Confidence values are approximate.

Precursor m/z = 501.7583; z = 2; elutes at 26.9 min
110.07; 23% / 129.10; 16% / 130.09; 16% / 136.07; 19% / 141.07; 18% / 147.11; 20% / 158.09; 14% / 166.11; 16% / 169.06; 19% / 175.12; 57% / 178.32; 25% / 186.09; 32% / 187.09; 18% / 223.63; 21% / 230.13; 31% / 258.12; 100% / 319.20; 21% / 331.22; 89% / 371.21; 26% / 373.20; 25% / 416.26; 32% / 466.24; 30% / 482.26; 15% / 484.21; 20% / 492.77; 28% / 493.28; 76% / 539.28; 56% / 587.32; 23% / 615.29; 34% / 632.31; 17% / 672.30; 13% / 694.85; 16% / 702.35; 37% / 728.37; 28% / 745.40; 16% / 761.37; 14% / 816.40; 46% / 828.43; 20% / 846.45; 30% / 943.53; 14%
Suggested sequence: AWIADDRR
Assignment confidence: firm, 98%
Modifications: none
Formula: C43H67N15O13
Backbone bonds with an ion: 5 of 7
Precursor neutral mass: 1001.502 Da
Residues the ladder does not order: A4-D6
Marked peaks:
* 158.09 = y1-NH3
* 175.12 = y1
* 230.13 = a2
* 258.12 = b2
* 331.22 = y2
* 371.21 = b3
* 373.20 = y6^2
* 466.24 = y7^2
* 615.29 = y5-NH3
* 632.31 = y5
* 672.30 = b6
* 728.37 = y6-NH3
* 745.40 = y6

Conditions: The study's record names Yarrowia lipolytica and Rhodotorula toruloides. The sample: strain: IFO0880; material: cells; method: label-free data-dependent acquisition, Orbitrap Fusion Lumos. Enzymatic digestion was performed using trypsin. Acquired with HCD fragmentation.